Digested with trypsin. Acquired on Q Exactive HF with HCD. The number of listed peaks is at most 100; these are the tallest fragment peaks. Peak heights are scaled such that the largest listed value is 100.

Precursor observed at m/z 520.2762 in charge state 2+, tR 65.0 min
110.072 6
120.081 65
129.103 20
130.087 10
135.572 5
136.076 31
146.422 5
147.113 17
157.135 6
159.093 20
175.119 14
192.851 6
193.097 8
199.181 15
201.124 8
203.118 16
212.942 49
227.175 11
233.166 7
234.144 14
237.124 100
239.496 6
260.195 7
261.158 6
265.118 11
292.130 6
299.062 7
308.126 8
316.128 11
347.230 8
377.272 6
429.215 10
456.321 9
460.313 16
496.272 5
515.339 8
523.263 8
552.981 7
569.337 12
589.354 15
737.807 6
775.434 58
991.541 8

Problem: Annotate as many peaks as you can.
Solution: 129.103 y1-H2O | 130.087 y1-NH3 | 136.076 Y immonium | 147.113 y1 | 159.093 W immonium | 199.181 int. LL-CO | 201.124 int. LS | 227.175 int. LL | 234.144 y2 | 237.124 a2 | 265.118 b2 | 316.128 int. WE | 347.230 y3 | 429.215 int. WEL | 460.313 y4 | 589.354 y5 | 775.434 y6

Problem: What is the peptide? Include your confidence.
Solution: TYWELLSK - firm

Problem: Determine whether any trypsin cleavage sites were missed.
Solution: No site was missed.